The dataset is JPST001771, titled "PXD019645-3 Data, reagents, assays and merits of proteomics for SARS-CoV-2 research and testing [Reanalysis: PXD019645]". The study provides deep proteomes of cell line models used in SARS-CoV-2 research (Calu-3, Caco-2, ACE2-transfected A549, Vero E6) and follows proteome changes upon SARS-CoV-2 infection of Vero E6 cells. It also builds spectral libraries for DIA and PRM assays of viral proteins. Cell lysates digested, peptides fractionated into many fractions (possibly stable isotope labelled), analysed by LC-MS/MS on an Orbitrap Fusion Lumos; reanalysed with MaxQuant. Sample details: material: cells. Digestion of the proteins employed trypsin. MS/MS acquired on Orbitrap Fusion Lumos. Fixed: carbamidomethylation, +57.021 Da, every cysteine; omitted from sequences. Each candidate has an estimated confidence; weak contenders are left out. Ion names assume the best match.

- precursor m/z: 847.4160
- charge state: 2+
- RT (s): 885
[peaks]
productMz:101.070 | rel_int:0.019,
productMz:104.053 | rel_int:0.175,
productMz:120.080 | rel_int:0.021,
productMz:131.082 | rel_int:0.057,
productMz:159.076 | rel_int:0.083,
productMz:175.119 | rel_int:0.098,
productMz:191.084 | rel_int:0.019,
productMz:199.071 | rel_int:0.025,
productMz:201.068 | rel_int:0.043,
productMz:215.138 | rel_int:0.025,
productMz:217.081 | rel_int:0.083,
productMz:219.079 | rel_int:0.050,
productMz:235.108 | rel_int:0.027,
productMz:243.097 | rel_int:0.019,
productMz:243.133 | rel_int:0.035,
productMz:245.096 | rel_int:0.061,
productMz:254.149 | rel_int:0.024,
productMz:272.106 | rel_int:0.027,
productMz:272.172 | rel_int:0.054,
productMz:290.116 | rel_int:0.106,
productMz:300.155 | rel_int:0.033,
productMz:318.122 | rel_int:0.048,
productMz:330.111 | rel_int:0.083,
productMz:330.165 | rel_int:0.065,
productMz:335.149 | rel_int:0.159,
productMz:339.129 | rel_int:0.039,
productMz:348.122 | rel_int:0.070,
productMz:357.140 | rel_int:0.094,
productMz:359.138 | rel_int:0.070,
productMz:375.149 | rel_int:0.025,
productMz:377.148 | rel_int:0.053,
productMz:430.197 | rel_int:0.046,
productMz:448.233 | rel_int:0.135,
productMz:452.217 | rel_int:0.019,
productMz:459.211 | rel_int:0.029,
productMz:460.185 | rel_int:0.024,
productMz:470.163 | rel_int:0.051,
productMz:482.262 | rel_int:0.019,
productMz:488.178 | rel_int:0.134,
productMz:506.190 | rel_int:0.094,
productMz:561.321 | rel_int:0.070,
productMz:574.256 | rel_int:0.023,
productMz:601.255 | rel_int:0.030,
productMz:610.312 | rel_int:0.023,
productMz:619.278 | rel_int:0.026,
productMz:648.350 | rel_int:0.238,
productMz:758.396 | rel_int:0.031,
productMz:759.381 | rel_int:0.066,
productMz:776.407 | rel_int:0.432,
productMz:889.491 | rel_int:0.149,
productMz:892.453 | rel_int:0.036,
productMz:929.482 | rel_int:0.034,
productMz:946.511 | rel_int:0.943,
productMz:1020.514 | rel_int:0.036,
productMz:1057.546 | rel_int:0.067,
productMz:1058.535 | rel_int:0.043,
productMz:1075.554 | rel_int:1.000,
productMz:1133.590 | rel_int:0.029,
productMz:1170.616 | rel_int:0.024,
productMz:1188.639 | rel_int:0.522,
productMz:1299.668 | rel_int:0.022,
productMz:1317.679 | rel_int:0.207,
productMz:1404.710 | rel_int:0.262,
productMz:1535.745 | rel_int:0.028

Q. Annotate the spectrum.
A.
m/z 175.119: y1
m/z 335.149: y2
m/z 448.233: y3
m/z 561.321: y4
m/z 648.350: y5
m/z 776.407: y6
m/z 889.491: y7
m/z 946.511: y8
m/z 1075.554: y9
m/z 1188.639: y10
m/z 1317.679: y11
m/z 1404.710: y12
m/z 1535.745: y13
m/z 159.076: b2
m/z 290.116: b3
m/z 377.148: b4
m/z 506.190: b5
m/z 619.278: b6
m/z 318.122: y2-NH3
m/z 758.396: y6-H2O
m/z 759.381: y6-NH3
m/z 929.482: y8-NH3
m/z 1057.546: y9-H2O
m/z 1058.535: y9-NH3
m/z 1299.668: y11-H2O
m/z 272.106: b3-H2O
m/z 359.138: b4-H2O
m/z 488.178: b5-H2O
m/z 131.082: a2
m/z 191.084: int. MS-CO
m/z 199.071: int. SE-H2O
m/z 201.068: int. MS-H2O
m/z 215.138: int. EI-CO
m/z 217.081: int. SE
m/z 219.079: int. MS
m/z 243.133: int. EI
m/z 300.155: int. IEG
m/z 330.111: int. MSE-H2O
m/z 330.165: int. SEI
m/z 348.122: int. MSE
m/z 459.211: int. SEIE
m/z 101.070: Q immonium
m/z 104.053: M immonium

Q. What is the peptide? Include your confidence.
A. SAMSEIEGIQSLICR - confident, 99%

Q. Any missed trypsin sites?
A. No, none.

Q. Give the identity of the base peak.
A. m/z 1075.554 is labelled y9, which refers to the last 9 residues (EGIQSLICR), charge 1+.